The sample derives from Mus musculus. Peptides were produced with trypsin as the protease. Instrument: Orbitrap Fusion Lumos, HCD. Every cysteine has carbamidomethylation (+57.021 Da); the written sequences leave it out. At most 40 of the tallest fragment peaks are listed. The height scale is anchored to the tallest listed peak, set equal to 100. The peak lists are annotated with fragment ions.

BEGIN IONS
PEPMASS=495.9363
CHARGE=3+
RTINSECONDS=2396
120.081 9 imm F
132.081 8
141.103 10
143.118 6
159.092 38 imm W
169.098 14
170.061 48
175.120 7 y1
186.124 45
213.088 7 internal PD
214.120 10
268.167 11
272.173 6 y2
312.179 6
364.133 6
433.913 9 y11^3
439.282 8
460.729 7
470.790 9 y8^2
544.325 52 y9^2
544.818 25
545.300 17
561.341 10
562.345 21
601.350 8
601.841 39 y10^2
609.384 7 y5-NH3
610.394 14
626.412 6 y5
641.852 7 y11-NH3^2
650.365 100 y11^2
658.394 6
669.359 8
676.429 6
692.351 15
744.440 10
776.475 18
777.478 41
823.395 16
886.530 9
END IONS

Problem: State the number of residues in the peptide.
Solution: Number of residues: 12.

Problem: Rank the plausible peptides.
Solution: WPDFNTVVVRPR
Probability correct: 0.99